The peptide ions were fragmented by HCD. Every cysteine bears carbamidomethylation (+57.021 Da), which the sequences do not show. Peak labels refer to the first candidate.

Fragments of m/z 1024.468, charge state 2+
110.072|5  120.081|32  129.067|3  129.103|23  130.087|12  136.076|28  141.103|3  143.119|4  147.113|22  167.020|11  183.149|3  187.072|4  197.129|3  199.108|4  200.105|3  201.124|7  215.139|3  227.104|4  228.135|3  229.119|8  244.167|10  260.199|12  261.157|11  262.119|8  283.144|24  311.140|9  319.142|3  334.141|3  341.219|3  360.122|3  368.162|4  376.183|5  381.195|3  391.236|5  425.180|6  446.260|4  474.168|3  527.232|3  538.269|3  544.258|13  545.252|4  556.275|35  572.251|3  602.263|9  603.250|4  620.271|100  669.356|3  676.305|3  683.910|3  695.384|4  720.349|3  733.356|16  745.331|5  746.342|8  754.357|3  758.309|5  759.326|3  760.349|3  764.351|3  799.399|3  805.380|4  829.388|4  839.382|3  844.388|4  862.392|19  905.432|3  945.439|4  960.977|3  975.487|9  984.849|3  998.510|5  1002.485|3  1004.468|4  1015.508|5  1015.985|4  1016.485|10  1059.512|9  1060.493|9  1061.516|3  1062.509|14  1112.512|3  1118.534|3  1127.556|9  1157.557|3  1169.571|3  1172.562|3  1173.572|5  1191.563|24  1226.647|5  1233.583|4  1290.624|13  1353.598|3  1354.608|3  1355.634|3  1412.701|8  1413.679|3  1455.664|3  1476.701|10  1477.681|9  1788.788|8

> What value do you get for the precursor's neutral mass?
2046.921 Da [(m/z − 1.00728) × 2].

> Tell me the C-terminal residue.
The residue is lysine (K).

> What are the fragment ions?
620.271 -> y5; 556.275 -> y5-CH4SO; 120.081 -> F immonium; 136.076 -> Y immonium; 283.144 -> a2; 1191.563 -> y10; 129.103 -> y1-H2O; 147.113 -> y1; 862.392 -> y7; 733.356 -> y6; 1062.509 -> y9; 544.258 -> a5; 1290.624 -> y11; 130.087 -> y1-NH3; 261.157 -> y2; 1476.701 -> y13; 602.263 -> y5-H2O; 1127.556 -> y10-CH4SO; 975.487 -> y8; 311.140 -> b2; 262.119 -> FGG internal; 229.119 -> EV internal; 201.124 -> SI internal; 425.180 -> b4; 758.309 -> b7; 998.510 -> y9-CH4SO; 376.183 -> y3; 603.250 -> y5-NH3; 187.072 -> GE internal; 368.162 -> b3; 844.388 -> y7-H2O; 334.141 -> FGE internal; 669.356 -> y6-CH4SO; 839.382 -> b8-H2O; 360.122 -> PM[Oxidation]D internal; 319.142 -> GGFG internal; 572.251 -> b5; 474.168 -> PM[Oxidation]DN internal

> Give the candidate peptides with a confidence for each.
YFGGFGEVESIELPM[Oxidation]DNK
Match confidence: high, 99%
Also possible: none found

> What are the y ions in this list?
y1, y2, y3, y5, y6, y7, y8, y9, y10, y11 and y13.